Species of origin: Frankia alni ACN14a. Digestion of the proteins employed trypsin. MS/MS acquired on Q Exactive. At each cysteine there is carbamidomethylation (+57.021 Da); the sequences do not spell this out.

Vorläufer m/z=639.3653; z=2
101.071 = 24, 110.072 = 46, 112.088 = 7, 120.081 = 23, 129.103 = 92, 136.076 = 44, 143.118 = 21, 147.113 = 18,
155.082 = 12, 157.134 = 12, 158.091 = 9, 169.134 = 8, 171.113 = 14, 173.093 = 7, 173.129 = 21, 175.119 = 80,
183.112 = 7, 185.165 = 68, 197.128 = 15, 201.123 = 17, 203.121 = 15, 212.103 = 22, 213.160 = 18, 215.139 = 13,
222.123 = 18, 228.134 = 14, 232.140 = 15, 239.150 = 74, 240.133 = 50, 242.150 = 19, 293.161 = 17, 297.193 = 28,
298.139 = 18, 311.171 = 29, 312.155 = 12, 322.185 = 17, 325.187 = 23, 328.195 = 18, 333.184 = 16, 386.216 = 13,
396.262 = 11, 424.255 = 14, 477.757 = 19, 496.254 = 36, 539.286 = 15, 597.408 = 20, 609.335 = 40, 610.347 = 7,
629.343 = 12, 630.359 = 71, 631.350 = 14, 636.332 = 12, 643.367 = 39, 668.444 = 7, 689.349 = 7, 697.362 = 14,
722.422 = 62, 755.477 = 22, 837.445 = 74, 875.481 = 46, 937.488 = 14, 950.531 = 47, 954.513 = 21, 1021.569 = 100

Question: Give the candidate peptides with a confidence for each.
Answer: QKALDLLYTGR (0.99)

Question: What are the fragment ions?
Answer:
* 101.071 = a1
* 112.088 = imm R-17
* 136.076 = imm Y
* 158.091 = y1-17
* 175.119 = y1
* 232.140 = y2
* 239.150 = b2-18
* 240.133 = b2-17
* 311.171 = b3-17
* 328.195 = b3
* 333.184 = y3
* 424.255 = b4-17
* 496.254 = y4
* 539.286 = b5-17
* 609.335 = y5
* 630.359 = prec-18^2+
* 722.422 = y6
* 837.445 = y7
* 950.531 = y8
* 1021.569 = y9